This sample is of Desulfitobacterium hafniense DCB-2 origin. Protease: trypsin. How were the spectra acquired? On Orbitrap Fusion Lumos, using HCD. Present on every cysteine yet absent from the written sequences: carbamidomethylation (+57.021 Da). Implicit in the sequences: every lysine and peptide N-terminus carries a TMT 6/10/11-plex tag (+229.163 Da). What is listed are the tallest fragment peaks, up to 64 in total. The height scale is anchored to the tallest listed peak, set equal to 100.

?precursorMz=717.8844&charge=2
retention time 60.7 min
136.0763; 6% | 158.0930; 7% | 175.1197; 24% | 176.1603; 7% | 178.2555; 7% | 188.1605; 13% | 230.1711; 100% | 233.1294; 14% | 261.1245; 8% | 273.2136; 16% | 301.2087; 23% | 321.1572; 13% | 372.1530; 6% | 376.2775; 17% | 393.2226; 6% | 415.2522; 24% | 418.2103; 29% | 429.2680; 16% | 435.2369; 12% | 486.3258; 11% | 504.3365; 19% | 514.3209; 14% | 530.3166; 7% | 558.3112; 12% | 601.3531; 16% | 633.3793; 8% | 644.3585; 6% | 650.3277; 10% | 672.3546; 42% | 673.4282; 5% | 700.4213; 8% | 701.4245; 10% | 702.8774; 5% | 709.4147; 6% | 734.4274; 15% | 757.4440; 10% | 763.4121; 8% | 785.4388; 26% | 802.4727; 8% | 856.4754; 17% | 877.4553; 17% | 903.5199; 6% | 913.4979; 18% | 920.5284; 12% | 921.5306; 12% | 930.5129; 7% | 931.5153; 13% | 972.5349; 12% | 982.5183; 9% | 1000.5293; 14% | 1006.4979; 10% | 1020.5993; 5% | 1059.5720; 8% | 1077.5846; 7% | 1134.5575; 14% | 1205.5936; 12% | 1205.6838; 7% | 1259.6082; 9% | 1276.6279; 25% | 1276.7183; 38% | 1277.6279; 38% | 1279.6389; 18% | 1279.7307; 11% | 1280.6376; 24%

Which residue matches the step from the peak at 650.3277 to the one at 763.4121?
The gap comes to 113.0844. The residue that fits is leucine or isoleucine (L/I), residue mass 113.0841.

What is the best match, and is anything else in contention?
AQENLAGSPYR
Assignment confidence: almost certain, 99%

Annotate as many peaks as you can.
y1 +R 175.12, y3 +PY 435.24, y6 +AGS 650.33, y7 +L 763.41, y8 +N 877.46, y9 +E 1006.50, y10 +Q 1134.56, b1 +A 301.21, b2 +Q 429.27, b3 +E 558.31, b4 +N 672.35, b5 +L 785.44, b6 +A 856.48, b7 +G 913.50, b8 +S 1000.53, y1-NH3 158.09, y2-NH3 321.16, y3-NH3 418.21, b8-H2O 982.52, a1 273.21, a3 530.32, a4 644.36, a5 757.44, a8 972.53, internal QEN 372.15, Imm-Y 136.08, whole tag 230.17

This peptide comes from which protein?
Demethylmenaquinone methyltransferase (menG, Q24W96), residues 105 to 115.